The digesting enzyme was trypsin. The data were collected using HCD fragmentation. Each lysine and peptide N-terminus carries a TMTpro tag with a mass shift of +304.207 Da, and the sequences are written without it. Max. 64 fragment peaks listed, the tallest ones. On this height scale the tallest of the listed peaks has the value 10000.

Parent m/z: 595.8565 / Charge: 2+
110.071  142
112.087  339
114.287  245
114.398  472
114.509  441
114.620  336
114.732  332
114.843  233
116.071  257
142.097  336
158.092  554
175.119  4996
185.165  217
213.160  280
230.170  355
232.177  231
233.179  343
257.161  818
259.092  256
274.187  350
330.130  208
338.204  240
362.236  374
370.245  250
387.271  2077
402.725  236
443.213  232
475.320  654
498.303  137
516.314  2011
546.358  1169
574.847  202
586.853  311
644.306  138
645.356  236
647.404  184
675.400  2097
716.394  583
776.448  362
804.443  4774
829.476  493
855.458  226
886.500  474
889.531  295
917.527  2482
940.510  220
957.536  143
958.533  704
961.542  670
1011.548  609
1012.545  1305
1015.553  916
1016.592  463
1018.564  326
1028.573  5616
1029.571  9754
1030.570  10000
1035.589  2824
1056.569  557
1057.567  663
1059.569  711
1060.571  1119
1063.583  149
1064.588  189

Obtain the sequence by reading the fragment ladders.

The neutral mass calculated from the precursor m/z 595.8565 and charge 2+ is 1189.698 Da.

Reading the y ions from the C-terminus, with water plus a proton (19.018) as the start:
y1 175.119: +156.101 = R
y2 274.187: +99.068 = V
y3 387.271: +113.084 = L/I
y4 516.314: +129.043 = E
y5 645.356: +129.042 = E
y6 716.394: +71.038 = A
y7 829.476: +113.082 = L/I
From the last y ion to the whole peptide (MH+): 361.23 = G with the terminal +304.21

Take a proton (1.007) as the start and read the b series from the N-terminus:
b1 362.236: +361.229 = G with the terminal +304.21
b2 475.320: +113.084 = L/I
b3 546.358: +71.038 = A
b4 675.400: +129.042 = E
b5 804.443: +129.043 = E
b6 917.527: +113.084 = L/I
b7 1016.592: +99.065 = V
From: last b ion; to: whole peptide (MH+ - H2O); difference: 156.10 = R

The assignment is GLAEELVR, and calculation gives its mass as 1189.699 Da. The masses do not tell L from I, so that choice is not read from the ladders.

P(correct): 99%
Peak identities:
175.12 → y1
804.44 → b5
917.53 → b6
675.40 → b4
387.27 → y3
516.31 → y4
546.36 → b3
257.16 → y2-NH3
475.32 → b2
716.39 → y6
158.09 → y1-NH3
829.48 → y7
1016.59 → b7
362.24 → b1
776.45 → a5
274.19 → y2
112.09 → immonium R-NH3
586.85 → p-H2O++
889.53 → a6
370.25 → y3-NH3
645.36 → y5
443.21 → internal-LAEE
330.13 → internal-AEE
647.40 → a4
498.30 → y4-H2O